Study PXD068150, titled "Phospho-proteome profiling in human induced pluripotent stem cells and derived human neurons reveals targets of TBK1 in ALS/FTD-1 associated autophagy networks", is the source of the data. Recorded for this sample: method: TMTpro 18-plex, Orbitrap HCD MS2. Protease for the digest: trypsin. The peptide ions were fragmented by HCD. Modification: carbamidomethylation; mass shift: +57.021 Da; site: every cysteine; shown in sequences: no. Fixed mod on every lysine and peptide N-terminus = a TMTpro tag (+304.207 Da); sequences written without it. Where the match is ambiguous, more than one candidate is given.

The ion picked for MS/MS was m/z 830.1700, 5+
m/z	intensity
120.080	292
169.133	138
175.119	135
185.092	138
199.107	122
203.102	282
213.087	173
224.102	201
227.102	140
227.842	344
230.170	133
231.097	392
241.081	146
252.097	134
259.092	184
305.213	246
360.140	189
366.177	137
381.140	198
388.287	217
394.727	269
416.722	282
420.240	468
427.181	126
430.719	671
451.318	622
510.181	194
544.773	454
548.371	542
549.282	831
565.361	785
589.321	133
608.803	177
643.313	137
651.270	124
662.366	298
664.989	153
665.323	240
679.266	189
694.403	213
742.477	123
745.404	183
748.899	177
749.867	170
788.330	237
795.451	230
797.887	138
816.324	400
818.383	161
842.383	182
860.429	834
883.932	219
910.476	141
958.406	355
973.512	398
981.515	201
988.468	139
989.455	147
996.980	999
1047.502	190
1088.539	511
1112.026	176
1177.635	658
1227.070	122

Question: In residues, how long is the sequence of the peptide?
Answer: It contains 30 residues.

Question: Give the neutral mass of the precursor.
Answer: Subtract 1.00728 from the m/z and multiply the result by 5: 4145.814 Da.

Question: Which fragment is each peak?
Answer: {"y15^2+": 996.980, "b5-H3PO4": 860.429, "b2": 549.282, "y2": 565.361, "y8": 1177.635, "y1": 451.318, "b7-H3PO4": 1088.539, "b1": 420.240, "b6-H3PO4": 973.512, "TE internal": 231.097, "b5": 958.406, "b3": 662.366, "TE-CO internal": 203.102, "tag ion": 305.213, "y15^3+ isotope": 665.323, "y4": 795.451, "y13^2+": 883.932, "y3": 694.403, "y6": 981.515, "y16^2+": 1047.502, "TEE internal": 360.140, "PEGEEH internal": 679.266, "EE internal": 259.092, "b4-H3PO4": 745.404, "y17^2+": 1112.026, "TE-H2O internal": 213.087, "y19^3+": 818.383, "y15^3+": 664.989, "EE-H2O internal": 241.081, "y5": 910.476, "PE internal": 227.102, "y15-NH3^2+": 988.468, "y8^2+": 589.321, "TP internal": 199.107, "y19^2+": 1227.070}

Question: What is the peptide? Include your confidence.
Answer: {"DELT(ph)DLDQS(ph)NVTEETPEGEEHHPVADTENK": "85%", "DELT(ph)DLDQSNVT(ph)EETPEGEEHHPVADTENK": "10%"}
The doubt is over which residue is modified.

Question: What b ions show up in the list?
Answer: b1, b2, b3 and b5.